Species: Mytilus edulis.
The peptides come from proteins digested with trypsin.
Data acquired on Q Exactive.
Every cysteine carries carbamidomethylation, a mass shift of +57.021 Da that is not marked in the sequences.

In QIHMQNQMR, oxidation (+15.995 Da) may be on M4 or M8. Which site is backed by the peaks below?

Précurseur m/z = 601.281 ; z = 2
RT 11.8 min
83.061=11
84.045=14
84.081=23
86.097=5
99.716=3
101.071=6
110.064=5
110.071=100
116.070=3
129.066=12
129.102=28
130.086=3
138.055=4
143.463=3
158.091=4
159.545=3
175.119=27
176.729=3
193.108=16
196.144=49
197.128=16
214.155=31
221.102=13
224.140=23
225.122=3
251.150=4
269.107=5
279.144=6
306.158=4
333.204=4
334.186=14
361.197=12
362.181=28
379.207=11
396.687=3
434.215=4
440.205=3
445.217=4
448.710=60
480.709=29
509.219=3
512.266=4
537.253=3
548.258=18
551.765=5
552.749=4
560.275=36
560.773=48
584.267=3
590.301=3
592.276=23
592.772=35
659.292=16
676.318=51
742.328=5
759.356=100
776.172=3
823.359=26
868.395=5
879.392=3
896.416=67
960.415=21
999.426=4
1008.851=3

b7++ at 448.710, y5+ at 676.318 and b7+ at 896.416 can be matched with the modification on M4, but not with it on M8. The modification lies on M4, hence QIHM[+15.9949]QNQMR.

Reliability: almost certain, 99%
Interpreted peaks: immonium Q-NH3 (84.045); immonium L/I (86.097); a1+ (101.071); immonium H (110.071); y1-NH3+ (158.091); y1+ (175.119); a2+ (214.155); b2-H2O+ (224.140); b2-NH3+ (225.122); internal IH (251.150); y2+ (306.158); b3-H2O+ (361.197); b3-NH3+ (362.181); b3+ (379.207); y3+ (434.215); b7++ (448.710); y7++ (480.709); b4-NH3+ (509.219); y8++ (537.253); y4+ (548.258); b5-CH4SO+ (590.301); p-H2O++ (592.276); p-NH3++ (592.772); y5-NH3+ (659.292); y5+ (676.318); y6-CH4SO+ (759.356); y6+ (823.359); b7-NH3+ (879.392); b7+ (896.416); y7+ (960.415)